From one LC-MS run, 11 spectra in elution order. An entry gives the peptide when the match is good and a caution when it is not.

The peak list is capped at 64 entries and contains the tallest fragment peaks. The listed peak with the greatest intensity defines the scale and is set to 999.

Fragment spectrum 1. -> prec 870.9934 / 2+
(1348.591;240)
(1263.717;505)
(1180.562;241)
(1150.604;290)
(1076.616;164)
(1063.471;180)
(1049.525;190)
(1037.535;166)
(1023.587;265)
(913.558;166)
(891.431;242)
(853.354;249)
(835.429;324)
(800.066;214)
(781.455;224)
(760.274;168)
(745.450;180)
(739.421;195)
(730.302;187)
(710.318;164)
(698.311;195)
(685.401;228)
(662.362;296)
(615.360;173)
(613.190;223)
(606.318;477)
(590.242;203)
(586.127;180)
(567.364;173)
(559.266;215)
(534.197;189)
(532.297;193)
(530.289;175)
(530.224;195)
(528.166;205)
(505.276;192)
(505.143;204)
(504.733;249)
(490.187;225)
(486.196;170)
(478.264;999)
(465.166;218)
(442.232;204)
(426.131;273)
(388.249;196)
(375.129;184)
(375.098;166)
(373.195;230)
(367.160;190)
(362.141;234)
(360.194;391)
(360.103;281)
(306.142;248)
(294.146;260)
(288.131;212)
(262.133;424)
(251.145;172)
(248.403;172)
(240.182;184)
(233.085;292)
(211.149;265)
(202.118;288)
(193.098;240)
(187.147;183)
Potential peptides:
  (+42.01)-SSKPKPIEIIGAPFSK [0.60]
Matched peaks:
| m/z | ion |
|---|---|
| 442.232 | b4 |
| 478.264 | y4 |
| 606.318 | y6 |
| 1263.717 | b12 |

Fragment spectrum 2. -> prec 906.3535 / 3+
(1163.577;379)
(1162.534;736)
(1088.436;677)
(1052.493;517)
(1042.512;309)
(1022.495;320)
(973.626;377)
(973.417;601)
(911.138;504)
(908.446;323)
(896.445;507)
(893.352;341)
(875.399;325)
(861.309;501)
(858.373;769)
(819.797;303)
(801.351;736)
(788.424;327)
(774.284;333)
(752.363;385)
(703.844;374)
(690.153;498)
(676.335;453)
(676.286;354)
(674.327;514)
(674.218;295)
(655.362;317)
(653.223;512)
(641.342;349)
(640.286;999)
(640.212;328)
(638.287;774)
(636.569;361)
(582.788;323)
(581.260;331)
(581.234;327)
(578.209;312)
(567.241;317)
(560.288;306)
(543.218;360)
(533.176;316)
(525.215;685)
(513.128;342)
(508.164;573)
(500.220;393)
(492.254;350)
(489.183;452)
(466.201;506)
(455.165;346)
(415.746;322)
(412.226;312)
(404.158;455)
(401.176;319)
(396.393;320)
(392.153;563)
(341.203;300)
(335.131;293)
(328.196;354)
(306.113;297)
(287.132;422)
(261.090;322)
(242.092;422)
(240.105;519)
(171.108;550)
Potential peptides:
  GAYGGGYGGYDDYNGYNDGYGFGSDR [0.60]
Matched peaks:
| m/z | ion |
|---|---|
| 401.176 | y7++ |
| 581.260 | y5 |
| 638.287 | y6 |
| 801.351 | y7 |
| 858.373 | y8 |
| 973.417 | y9 |

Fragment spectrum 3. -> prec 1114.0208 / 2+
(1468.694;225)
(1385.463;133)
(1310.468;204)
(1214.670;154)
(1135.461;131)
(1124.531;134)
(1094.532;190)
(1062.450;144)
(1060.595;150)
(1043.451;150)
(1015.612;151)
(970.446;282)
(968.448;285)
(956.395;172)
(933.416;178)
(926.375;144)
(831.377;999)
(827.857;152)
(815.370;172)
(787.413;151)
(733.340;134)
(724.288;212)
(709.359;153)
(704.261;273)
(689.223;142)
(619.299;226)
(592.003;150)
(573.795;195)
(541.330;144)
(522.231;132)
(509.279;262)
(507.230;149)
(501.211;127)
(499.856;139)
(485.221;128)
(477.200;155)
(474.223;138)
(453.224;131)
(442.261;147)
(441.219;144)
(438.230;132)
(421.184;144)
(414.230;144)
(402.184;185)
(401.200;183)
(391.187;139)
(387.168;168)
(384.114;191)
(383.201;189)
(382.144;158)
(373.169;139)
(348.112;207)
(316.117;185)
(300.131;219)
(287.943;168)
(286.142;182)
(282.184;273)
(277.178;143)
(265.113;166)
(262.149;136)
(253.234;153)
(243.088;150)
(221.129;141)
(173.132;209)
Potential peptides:
  VSLGDTWSWQVHPDIDSER [0.90]
Calculated monoisotopic mass: 2226.0342 Da | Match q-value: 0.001 | Protein match: Acyl-coenzyme A oxidase (Acox2, A6K0B3) | Location: 65-83
Matched peaks:
| m/z | ion |
|---|---|
| 282.184 | b3-H2O |
| 391.187 | y3 |
| 619.299 | y5 |
| 831.377 | y7 |
| 968.448 | y8 |
| 1468.694 | y12 |

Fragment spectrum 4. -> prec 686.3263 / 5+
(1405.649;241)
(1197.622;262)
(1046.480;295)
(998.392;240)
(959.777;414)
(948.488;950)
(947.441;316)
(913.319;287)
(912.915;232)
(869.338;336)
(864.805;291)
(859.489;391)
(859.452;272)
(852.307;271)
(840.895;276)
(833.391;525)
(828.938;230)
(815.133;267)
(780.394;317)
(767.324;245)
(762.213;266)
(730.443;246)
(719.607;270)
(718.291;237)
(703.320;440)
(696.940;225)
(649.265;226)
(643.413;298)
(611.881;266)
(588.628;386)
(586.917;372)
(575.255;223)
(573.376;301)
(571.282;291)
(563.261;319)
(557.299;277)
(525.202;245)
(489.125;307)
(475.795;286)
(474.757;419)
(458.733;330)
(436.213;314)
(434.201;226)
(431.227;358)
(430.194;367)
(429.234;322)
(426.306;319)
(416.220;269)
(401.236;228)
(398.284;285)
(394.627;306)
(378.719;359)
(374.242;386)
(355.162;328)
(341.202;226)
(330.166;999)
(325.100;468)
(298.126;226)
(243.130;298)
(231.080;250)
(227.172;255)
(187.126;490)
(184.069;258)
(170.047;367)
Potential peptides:
  LVLPGGIDTHTHMQFPFMGSQSVDDFHQGTK [0.60]
Matched peaks:
| m/z | ion |
|---|---|
| 416.220 | y4-NH3 |
| 703.320 | y13++ |
| 1046.480 | y9 |
| 1405.649 | y13 |

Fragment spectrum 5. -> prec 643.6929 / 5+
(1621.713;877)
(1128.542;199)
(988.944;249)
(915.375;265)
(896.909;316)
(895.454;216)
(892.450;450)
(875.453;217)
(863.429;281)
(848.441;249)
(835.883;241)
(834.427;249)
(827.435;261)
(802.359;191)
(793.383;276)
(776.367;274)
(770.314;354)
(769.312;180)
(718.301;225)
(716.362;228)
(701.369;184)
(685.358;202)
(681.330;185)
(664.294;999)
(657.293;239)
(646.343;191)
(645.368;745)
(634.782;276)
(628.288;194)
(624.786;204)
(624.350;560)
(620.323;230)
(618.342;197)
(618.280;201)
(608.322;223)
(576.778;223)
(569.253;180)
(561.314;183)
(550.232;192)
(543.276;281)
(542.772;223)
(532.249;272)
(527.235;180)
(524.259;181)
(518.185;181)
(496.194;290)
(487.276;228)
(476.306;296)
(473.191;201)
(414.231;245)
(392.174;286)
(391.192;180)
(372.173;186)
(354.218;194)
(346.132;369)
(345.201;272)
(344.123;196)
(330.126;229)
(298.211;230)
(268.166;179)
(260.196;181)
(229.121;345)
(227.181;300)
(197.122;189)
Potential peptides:
  DGWHSWPIAHHWPQGPSAVDAAFSWDEK [0.60]
Matched peaks:
| m/z | ion |
|---|---|
| 496.194 | b4 |
| 664.294 | y5 |
| 769.312 | b6 |
| 896.909 | b15++ |
| 988.944 | b17++ |

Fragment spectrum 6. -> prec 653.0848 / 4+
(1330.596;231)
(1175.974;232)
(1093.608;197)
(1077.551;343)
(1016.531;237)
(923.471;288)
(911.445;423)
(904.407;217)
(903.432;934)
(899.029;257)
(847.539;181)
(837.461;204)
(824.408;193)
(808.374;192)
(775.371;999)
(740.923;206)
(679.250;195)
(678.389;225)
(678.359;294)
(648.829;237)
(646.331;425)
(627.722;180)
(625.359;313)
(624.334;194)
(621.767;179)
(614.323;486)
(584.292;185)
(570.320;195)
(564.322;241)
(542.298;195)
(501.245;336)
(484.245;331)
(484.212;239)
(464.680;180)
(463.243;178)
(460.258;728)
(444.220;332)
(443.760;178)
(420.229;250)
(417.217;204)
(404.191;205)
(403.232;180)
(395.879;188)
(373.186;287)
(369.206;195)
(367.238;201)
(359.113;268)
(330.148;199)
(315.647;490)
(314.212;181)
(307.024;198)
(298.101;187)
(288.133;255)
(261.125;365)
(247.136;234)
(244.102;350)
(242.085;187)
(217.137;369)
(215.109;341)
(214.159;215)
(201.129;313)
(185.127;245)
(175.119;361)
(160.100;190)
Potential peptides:
  GIVQNLHSMLPFQQLQEWGVER [0.90]
Calculated monoisotopic mass: 2608.3220 Da | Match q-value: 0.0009 | Protein match: Sedoheptulokinase (Shpk, A6HGI8) | Location: 403-424
Matched peaks:
| m/z | ion |
|---|---|
| 175.119 | y1 |
| 373.186 | int. PFQ |
| 403.232 | y3 |
| 404.191 | int. FQQ |
| 460.258 | y4 |
| 501.245 | int. PFQQ |
| 625.359 | b6 |
| 646.331 | y5 |
| 648.829 | parent-NH3++++ |
| 775.371 | y6 |
| 903.432 | y7 |
| 1016.531 | y8 |

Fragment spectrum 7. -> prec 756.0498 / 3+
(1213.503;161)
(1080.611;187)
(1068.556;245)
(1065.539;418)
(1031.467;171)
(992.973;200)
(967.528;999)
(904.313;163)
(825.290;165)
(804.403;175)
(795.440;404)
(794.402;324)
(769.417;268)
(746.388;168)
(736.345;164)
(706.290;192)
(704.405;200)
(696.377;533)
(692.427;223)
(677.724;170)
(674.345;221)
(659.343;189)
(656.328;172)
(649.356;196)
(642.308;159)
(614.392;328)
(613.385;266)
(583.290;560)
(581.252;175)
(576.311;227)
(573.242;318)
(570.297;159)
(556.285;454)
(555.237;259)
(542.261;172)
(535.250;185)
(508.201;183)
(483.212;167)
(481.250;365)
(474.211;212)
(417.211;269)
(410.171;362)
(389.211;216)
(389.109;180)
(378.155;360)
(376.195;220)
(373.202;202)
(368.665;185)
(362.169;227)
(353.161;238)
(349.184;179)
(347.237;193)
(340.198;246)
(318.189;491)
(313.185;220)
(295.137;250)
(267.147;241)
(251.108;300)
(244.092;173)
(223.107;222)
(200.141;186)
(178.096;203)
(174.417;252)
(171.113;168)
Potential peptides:
  GLFFDVYESQITAVLGHGGAGK [0.90]
Calculated monoisotopic mass: 2265.1430 Da | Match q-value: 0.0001 | Protein match: ATP binding cassette subfamily A member 6 (Abca6, M0R890) | Location: 500-521
Matched peaks:
| m/z | ion |
|---|---|
| 171.113 | b2 |
| 362.169 | int. FDV |
| 389.211 | y5 |
| 410.171 | int. FFD |
| 508.201 | int. YESQ |
| 583.290 | y7 |
| 696.377 | y8 |
| 794.402 | y16++ |
| 795.440 | y9 |
| 967.528 | y11 |
| 1080.611 | y12 |

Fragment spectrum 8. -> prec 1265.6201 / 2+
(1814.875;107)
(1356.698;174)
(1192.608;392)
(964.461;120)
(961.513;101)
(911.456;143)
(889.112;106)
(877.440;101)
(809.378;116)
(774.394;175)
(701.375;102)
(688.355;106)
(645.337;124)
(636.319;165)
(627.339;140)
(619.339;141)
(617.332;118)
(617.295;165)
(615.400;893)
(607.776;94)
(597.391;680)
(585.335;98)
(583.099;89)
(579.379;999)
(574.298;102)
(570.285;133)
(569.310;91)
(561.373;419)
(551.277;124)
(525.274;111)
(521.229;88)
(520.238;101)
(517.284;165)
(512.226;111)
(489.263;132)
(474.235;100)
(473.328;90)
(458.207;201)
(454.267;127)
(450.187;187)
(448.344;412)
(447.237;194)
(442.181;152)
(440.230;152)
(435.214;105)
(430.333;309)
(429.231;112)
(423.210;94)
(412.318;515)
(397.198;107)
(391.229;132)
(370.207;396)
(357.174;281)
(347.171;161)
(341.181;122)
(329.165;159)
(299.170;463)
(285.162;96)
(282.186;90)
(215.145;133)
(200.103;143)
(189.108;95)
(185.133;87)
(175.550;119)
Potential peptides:
  AVQAFGAAGLSSDYPLAQFFGWAR [0.90]
Calculated monoisotopic mass: 2529.2441 Da | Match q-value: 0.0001
Matched peaks:
| m/z | ion |
|---|---|
| 299.170 | b3 |
| 370.207 | b4 |
| 489.263 | y4 |
| 517.284 | b5 |
| 574.298 | b6 |
| 636.319 | y5 |
| 645.337 | b7 |
| 911.456 | y7 |
| 1192.608 | y10 |
| 1814.875 | y16 |

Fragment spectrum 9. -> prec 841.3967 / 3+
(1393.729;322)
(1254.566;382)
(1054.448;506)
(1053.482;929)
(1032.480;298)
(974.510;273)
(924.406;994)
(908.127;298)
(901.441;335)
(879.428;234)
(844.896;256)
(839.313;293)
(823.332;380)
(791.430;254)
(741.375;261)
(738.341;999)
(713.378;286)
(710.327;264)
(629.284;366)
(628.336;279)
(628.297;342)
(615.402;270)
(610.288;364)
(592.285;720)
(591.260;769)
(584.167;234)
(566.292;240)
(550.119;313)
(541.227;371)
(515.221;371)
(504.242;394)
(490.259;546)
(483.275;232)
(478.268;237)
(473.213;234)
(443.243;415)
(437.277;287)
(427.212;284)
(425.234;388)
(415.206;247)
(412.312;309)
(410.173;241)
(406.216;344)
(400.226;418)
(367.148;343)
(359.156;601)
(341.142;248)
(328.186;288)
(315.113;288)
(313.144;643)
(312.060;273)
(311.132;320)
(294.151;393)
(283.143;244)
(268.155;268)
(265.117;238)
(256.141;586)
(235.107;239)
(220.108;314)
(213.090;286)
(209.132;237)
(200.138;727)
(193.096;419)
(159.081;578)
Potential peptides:
  EAQGEILYSAFFLEWFSEEAR [0.90]
Calculated monoisotopic mass: 2521.1802 Da | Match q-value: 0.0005 | Protein match: Succinate-semialdehyde dehydrogenase, mitochondrial (Aldh5a1, P51650) | Location: 140-160
Matched peaks:
| m/z | ion |
|---|---|
| 311.132 | b3-H2O |
| 504.242 | y4 |
| 610.288 | b6-H2O |
| 628.297 | b6 |
| 713.378 | a7 |
| 738.341 | y6 |
| 741.375 | b7 |
| 924.406 | y7 |
| 1053.482 | y8 |

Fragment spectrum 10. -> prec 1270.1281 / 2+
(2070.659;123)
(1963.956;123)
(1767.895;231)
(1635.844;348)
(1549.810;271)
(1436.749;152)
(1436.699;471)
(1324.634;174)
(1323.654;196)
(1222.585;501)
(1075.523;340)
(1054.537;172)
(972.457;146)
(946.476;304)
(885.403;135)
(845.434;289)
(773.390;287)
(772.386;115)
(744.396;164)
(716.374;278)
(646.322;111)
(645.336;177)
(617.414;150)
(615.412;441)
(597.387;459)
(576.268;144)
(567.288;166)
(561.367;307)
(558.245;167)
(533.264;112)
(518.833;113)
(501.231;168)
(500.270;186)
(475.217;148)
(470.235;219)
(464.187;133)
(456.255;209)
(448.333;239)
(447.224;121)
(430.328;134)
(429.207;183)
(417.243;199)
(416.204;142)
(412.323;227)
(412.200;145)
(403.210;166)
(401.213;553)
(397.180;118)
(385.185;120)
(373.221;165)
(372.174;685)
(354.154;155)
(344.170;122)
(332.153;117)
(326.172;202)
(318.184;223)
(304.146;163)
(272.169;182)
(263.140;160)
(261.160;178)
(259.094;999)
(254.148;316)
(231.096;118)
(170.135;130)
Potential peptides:
  EEIFGPVMSILTFETEAEVLER [0.99]
Calculated monoisotopic mass: 2538.2564 Da | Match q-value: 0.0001 | Protein match: 4-trimethylaminobutyraldehyde dehydrogenase (Aldh9a1, Q9JLJ3) | Location: 390-411
Matched peaks:
| m/z | ion |
|---|---|
| 231.096 | a2 |
| 254.148 | int. GPV |
| 259.094 | b2 |
| 372.174 | b3 |
| 417.243 | y3 |
| 447.224 | int. EIFG |
| 501.231 | b4-H2O |
| 558.245 | b5-H2O |
| 576.268 | b5 |
| 744.396 | a7 |
| 772.386 | b7 |
| 845.434 | y7 |
| 885.403 | b8-H2O |
| 946.476 | y8 |
| 972.457 | b9-H2O |
| 1075.523 | y9 |
| 1222.585 | y10 |
| 1323.654 | y11 |
| 1436.749 | y12 |
| 1549.810 | y13 |
| 1767.895 | y15 |

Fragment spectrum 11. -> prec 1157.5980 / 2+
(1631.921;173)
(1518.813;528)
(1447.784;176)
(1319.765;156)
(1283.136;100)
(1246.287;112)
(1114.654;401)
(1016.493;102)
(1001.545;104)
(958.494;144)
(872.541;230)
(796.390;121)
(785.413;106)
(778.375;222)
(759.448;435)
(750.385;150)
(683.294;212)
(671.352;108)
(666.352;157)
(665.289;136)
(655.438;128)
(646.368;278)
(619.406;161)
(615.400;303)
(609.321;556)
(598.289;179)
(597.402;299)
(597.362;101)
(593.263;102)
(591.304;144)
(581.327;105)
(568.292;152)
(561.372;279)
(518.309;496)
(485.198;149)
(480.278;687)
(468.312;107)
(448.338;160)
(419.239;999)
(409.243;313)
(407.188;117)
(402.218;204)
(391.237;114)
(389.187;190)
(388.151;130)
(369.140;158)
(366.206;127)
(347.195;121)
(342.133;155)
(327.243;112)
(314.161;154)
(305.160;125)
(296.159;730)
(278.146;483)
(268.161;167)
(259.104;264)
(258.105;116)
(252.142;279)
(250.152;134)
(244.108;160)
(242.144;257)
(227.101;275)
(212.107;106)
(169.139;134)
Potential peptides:
  (-17.03)-QFEPPTLAEGFLEILQVPFR [0.99]
Calculated monoisotopic mass: 2313.2045 Da | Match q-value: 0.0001 | Protein match: Polynucleotide kinase 3'-phosphatase (Pnkp, A0A0G2JUH4) | Location: 487-506
Matched peaks:
| m/z | ion |
|---|---|
| 259.104 | b2 |
| 278.146 | int. PPT-H2O |
| 296.159 | int. PPT |
| 305.160 | y2-NH3 |
| 388.151 | b3 |
| 402.218 | y3-NH3 |
| 409.243 | int. PPTL |
| 419.239 | y3 |
| 480.278 | int. PPTLA |
| 485.198 | b4 |
| 518.309 | y4 |
| 609.321 | int. PPTLAE |
| 646.368 | y5 |
| 665.289 | b6-H2O |
| 683.294 | b6 |
| 759.448 | y6 |
| 778.375 | b7-H2O |
| 796.390 | b7 |
| 872.541 | y7 |
| 1114.654 | y9 |
| 1447.784 | y12 |
| 1518.813 | y13 |
| 1631.921 | y14 |

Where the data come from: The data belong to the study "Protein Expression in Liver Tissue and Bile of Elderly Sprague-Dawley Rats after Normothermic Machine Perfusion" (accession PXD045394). Material from Rattus norvegicus was analysed. Liver tissue homogenized and lyophilized; bile after 6 h perfusion; FASP digestion and desalting; nanoHPLC (UltiMate 3000) coupled to ESI-QTOF Impact II; ProteinScape label-free quantification, emPAI for bile. Experimental condition: strain: Sprague-Dawley; material: liver tissue. Proteolysis was carried out with trypsin. The instrument was impact II.